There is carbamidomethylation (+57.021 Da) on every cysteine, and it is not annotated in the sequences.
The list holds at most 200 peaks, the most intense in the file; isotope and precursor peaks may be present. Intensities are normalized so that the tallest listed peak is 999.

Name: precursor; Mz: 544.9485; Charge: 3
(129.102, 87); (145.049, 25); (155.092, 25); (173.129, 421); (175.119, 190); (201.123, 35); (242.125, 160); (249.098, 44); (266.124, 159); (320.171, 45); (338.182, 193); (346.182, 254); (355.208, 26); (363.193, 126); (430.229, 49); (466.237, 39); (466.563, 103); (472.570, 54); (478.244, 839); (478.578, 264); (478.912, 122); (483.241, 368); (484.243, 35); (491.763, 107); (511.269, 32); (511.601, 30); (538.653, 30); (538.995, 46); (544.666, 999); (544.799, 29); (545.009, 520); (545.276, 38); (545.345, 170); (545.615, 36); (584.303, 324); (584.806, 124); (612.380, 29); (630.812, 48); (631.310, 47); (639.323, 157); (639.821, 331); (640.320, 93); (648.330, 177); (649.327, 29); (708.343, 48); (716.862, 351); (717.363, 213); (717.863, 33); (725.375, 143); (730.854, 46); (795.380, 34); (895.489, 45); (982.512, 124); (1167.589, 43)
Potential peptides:
  TVHQGQSGLK(gg)HGNR [firm]
PTMs: a diglycine remnant of ubiquitin on K10 | Calculated monoisotopic mass: 1631.8240 Da | Mass error: -0.2 ppm | Explained intensity: 70% | Cleavages seen: 11 of 13 | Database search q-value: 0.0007 | Precursor neutral mass: 1631.824 Da | Specificity: one end was not made by the enzyme | Stretches of unproven order: G5-Q6, G12-N13
What each peak is: y1 175.119, y3 346.182, y4 483.241, y4^2 242.125, y5 725.375, y5^2 363.193, y7 895.489, y8 982.512, y8^2 491.763, y10 1167.589, y10^2 584.303, y11^2 648.330, y12^2 716.862, y12^3 478.244, y13^3 511.269, b2 201.123, b3 338.182, b4 466.237, b8 795.380, y5-NH3 708.343, y11-H2O^2 639.323, y11-NH3^2 639.821, b3-H2O 320.171, a2 173.129, internal HQ 266.124, y12^3+i 478.578, y12^3+2i 478.912, y4+i 484.243, y13^3+i 511.601, y10^2+i 584.806, y11-NH3^2+i 640.320, y12^2+i 717.363, y12^2+2i 717.863

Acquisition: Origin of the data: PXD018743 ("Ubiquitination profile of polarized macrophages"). The sample was taken from Mus musculus. Urea lysis, DTT reduction, iodoacetamide alkylation, trypsin digestion, C18 desalting, K-ε-GG antibody enrichment (PTMScan); nanoLC on 30 cm C18 column, Q Exactive Plus data-dependent top 10, positive mode. Sample conditions: material: macrophages; treatment: interleukin-4; extract: K-ε-GG ubiquitin remnant peptide enrichment. Digestion enzyme: trypsin. Dissociation method: HCD.